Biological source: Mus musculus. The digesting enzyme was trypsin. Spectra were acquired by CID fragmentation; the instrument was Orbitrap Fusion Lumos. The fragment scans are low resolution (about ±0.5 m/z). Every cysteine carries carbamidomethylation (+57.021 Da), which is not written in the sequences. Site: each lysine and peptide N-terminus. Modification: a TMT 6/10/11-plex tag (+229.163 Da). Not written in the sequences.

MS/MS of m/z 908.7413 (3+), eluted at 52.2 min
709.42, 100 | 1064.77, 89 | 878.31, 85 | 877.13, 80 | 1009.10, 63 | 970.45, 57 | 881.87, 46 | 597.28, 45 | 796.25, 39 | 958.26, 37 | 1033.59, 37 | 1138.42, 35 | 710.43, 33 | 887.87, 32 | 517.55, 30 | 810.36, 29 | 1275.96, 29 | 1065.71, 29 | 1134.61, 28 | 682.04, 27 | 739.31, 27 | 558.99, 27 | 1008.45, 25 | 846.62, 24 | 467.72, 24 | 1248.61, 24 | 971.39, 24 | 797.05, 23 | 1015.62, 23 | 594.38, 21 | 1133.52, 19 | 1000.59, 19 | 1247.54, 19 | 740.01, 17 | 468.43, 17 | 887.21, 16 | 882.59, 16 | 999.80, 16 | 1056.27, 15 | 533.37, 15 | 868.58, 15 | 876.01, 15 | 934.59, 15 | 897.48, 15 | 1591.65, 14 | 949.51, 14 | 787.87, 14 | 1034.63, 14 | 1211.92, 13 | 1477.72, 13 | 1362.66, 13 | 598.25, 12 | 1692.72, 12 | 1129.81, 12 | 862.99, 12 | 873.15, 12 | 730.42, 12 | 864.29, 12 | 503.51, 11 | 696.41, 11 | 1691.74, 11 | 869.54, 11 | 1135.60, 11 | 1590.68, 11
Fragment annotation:
597.28,y4+
696.41,y5+
810.36,y6+
970.45,y7+
1133.52,y8+
1247.54,y9+
1590.68,y13+
1691.74,y14+
846.62,y14++
1008.45,y17++
594.38,b3+
709.42,b4+
934.59,b6+
467.72,b6++
1033.59,b7+
517.55,b7++
1134.61,b8+
1248.61,b10+
1477.72,b12+
1591.65,b13+
878.31,b14++
958.26,b15++
1064.77,b17++
1138.42,b18++
1211.92,b19++
1275.96,b20++
1015.62,b7-H2O+
682.04,b11++ or y10++
796.25,y13++ or b13++
1362.66,b11+ or y10+
598.25,y4+ iso1
710.43,b4+ iso1
971.39,y7+ iso1
1034.63,b7+ iso1
1135.60,b8+ iso1
1692.72,y14+ iso1
Candidates: {"QHVDPQVTGGNDNYCNVM[Oxidation]M[Oxidation]QR": "99%"}
Modified residues: oxidation on M18 and oxidation on M19
Chemical formula: C107[13C]4H175N34[15N]O39S3
Theoretical neutral mass: 2723.2053 Da
Precursor mass error: -1.2 ppm
Intensity explained: 63%
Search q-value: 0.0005
Protein match: Ribonuclease 4 (Rnase4, Q8C7E4)
Organism: Mus musculus
Residues the ladder does not order: Q1-V3, P5-Q6, N11-D12